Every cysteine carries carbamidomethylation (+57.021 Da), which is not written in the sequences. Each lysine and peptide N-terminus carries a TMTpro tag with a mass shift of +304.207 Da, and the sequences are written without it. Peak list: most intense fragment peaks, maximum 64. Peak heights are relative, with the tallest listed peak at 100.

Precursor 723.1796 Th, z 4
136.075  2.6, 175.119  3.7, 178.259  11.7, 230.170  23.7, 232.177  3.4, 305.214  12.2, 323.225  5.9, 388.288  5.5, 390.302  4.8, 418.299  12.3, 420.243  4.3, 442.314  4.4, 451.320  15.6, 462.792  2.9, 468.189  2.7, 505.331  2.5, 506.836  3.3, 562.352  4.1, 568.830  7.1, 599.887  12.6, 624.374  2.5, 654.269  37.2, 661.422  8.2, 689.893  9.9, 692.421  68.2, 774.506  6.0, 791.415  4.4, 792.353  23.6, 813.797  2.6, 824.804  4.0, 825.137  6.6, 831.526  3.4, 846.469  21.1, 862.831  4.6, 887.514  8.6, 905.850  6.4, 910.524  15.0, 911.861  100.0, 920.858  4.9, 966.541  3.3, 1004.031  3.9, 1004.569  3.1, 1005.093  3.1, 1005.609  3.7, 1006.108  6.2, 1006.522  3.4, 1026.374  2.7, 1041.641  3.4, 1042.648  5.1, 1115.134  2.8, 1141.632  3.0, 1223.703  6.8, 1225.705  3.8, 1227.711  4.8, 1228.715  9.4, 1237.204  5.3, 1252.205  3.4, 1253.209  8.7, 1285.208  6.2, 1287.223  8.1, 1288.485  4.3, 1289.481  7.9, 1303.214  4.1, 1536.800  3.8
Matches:
1. ISGVIGPYRETVDSVEKK - 99%
Modified residues: only the fixed ones | Calculated mass: 2888.6793 Da | Mass error: +3.5 ppm | Explained intensity: 22% | Backbone bonds with an ion: 11 of 17 | Taxon: Mus musculus | Residues the ladder does not order: P7-R9, E10-D13, S14-V15
Peak identities:
136.08,imm. Y
305.21,intact tag
390.30,a1+
418.30,b1+
442.31,y2++
451.32,y1+
505.33,b2+
506.84,y3++
562.35,b3+
599.89,y5++
624.37,b9++
661.42,b4+
774.51,b5+
813.80,b17+++
824.80,y17+++
825.14,y17+++ 13C
831.53,b6+
846.47,b13++
1004.03,b16++
1115.13,y14++

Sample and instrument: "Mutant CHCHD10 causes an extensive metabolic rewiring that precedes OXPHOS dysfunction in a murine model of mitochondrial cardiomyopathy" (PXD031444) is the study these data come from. Species sampled: Mus musculus. Recorded for this sample: material: heart. Digested with trypsin. Which instrument and fragmentation? Orbitrap Fusion Lumos and HCD.